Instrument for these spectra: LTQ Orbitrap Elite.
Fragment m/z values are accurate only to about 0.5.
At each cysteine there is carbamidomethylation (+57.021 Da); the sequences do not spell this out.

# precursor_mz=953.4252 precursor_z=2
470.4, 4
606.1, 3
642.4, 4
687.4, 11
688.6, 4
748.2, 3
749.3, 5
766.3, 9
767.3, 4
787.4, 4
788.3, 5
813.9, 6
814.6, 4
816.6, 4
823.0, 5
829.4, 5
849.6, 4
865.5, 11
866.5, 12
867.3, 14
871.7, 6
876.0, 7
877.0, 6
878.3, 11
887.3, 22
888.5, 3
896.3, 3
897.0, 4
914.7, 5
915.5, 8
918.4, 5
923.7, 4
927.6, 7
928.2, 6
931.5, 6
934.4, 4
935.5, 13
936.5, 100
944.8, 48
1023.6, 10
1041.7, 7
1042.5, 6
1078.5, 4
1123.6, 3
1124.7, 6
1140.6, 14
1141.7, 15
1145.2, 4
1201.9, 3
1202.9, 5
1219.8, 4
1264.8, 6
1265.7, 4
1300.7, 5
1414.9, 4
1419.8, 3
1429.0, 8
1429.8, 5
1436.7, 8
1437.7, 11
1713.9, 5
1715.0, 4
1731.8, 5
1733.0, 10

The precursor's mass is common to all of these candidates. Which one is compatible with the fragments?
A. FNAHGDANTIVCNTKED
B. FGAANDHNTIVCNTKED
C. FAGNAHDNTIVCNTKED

Choose A, FNAHGDANTIVCNTKED. Match counts for b and y ions: 15 for A, 9 for B and 9 for C.

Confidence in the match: near certain
What each peak is:
- 944.8: prec-18^2+
- 887.3: b16^2+
- 1140.6: b11
- 865.5: y7
- 1023.6: b10-18
- 766.3: y6
- 1436.7: y13
- 1041.7: b10
- 1264.8: y11
- 1042.5: b10 isotope
- 1300.7: b12
- 749.3: y6-17
- 642.4: b6
- 1265.7: y11 isotope
- 1414.9: b13
- 787.4: y14^2+
- 767.3: y6 isotope
- 470.4: b4
- 1419.8: y13-17
- 1123.6: b11-17